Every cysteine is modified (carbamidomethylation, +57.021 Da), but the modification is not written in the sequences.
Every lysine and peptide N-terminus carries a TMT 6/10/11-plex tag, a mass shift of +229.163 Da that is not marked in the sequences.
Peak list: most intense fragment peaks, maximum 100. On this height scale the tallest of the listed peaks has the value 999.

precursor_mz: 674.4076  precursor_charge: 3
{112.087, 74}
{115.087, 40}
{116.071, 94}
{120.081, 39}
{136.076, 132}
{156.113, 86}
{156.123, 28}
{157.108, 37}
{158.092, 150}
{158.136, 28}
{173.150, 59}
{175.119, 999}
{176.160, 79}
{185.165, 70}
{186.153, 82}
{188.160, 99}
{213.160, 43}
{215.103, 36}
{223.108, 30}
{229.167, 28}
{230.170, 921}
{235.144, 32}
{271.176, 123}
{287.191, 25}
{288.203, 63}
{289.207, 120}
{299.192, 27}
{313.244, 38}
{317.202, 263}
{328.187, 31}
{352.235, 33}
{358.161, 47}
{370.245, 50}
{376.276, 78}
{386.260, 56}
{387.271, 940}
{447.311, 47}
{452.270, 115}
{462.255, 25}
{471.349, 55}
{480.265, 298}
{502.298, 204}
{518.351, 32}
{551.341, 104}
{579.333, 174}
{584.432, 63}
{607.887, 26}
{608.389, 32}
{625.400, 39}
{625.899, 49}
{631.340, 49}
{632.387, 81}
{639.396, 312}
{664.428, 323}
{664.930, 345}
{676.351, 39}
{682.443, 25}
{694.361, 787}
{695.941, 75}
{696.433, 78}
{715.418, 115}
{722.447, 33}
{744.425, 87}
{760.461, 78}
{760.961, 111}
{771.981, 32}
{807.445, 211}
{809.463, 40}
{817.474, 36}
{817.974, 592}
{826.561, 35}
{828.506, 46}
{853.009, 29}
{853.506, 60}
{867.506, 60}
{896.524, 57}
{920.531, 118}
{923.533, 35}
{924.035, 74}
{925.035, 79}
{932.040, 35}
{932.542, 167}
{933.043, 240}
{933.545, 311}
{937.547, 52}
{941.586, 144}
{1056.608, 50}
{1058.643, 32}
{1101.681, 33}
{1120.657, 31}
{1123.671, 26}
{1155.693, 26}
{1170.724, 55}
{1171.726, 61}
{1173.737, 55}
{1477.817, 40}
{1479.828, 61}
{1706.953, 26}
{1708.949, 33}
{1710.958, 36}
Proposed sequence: SYVDLLKLEDVLR
Estimated confidence: 0.99
Mods: only the fixed ones; Theoretical neutral mass: 2020.1974 Da; Precursor mass error: +1.8 ppm; Backbone bonds with an ion: 12 of 12; Protein: N-alpha-acetyltransferase 15, NatA auxiliary subunit (Naa15, Q80UM3); Protein's organism: Mus musculus; Measured neutral mass: 2020.201 Da
Annotation:
175.119,y1
288.203,y2
387.271,y3
502.298,y4
631.340,y5
744.425,y6
1101.681,y7
551.341,y7++
607.887,y8++
664.428,y9++
853.009,y12++
317.202,b1
480.265,b2
579.333,b3
694.361,b4
807.445,b5
920.531,b6
639.396,b7++
695.941,b8++
760.461,b9++
817.974,b10++
867.506,b11++
157.108,y1-H2O
158.092,y1-NH3
271.176,y2-NH3
370.245,y3-NH3
462.255,b2-H2O
676.351,b4-H2O
809.463,b10-NH3++
289.207,a1
452.270,a2
185.165,int. VL-CO
213.160,int. VL
215.103,int. VD
328.187,int. VDL
358.161,int. LED
471.349,int. LK
584.432,int. LLK
715.418,int. KLED
112.087,R-NH3 immonium
136.076,Y immonium
230.170,tag ion
608.389,y8++ iso1
664.930,y9++ iso1
760.961,b9++ iso1

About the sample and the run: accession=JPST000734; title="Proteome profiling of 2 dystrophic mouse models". The biological source of the sample is Mus musculus. Sample details: strain: C57BL/6 background; material: tibialis anterior muscle; health: mixed: healthy and Duchenne muscular dystrophy models; multiplexed genotypes: wild type, mdx, mdx52 (3 mice each); fraction: IEF fraction 52. For digestion, trypsin was used. Acquisition: HCD on Q Exactive.